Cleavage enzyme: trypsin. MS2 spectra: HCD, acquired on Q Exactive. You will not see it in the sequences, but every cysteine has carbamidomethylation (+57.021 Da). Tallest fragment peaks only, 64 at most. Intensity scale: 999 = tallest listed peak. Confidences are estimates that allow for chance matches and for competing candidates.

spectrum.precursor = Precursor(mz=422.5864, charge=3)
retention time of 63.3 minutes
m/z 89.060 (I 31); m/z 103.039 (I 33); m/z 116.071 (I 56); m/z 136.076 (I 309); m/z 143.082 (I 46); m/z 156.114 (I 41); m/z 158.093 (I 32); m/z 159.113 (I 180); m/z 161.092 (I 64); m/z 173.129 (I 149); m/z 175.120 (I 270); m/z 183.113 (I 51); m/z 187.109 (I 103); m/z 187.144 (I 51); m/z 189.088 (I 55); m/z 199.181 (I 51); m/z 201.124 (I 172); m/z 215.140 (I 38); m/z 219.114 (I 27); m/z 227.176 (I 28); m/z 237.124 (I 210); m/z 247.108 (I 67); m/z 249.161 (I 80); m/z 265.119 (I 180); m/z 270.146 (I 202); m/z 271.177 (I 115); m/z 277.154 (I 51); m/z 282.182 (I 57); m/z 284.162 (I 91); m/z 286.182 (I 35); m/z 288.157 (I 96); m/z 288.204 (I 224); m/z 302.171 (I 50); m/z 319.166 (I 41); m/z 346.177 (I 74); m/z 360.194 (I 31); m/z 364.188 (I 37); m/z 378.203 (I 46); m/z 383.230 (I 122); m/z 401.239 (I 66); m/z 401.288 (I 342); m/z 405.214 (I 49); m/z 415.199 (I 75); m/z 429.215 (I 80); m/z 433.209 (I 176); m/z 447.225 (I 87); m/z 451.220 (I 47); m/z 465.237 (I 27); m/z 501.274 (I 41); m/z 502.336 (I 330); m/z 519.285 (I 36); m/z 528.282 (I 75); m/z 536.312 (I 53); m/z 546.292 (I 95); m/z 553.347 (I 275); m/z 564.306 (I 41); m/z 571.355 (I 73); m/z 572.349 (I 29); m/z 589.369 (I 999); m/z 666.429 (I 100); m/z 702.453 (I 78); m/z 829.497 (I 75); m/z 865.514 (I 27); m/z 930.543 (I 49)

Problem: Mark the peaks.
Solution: 175.120 y1 +R; 288.204 y2 +I; 401.288 y3 +L; 502.336 y4 +T; 589.369 y5 +S; 702.453 y6 +I; 865.514 y7 +Y; 201.124 b2 +IS; 401.239 b4 +VT; 564.306 b5 +Y; 158.093 y1-NH3; 271.177 y2-NH3; 571.355 y5-H2O; 286.182 y5-H2O++; 183.113 b2-H2O; 282.182 b3-H2O; 383.230 b4-H2O; 546.292 b5-H2O; 173.129 a2; 536.312 a5; 159.113 int. SV-CO; 161.092 int. ST-CO; 187.109 int. SV; 187.144 int. TL-CO; 189.088 int. ST; 199.181 int. LI-CO; 215.140 int. TL; 227.176 int. LI; 237.124 int. TY-CO; 247.108 int. TY-H2O; 249.161 int. YI-CO; 265.119 int. TY; 270.146 int. SVT-H2O; 277.154 int. YI; 284.162 int. IST-H2O; 288.157 int. SVT; 302.171 int. IST; 346.177 int. VTY-H2O; 360.194 int. TYI-H2O; 364.188 int. VTY; 378.203 int. TYI; 451.220 int. SVTY; 465.237 int. TYIS; 136.076 Y immonium

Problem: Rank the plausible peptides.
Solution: ISVTYISTLIR
Reliability: firm, 99%

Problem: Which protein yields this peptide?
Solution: Jacalin-related lectin 10 (JAL10, Q8GWI7, Arabidopsis thaliana), residues 195 to 205 (other genes whose proteins hold it: 4).

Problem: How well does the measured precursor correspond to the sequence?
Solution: The theoretical value, m/z 422.5870, yields a relative error of -1.4 ppm.

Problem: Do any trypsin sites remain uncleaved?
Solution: Count: 0.

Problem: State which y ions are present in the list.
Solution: y1, y2, y3, y4, y5, y6 and y7.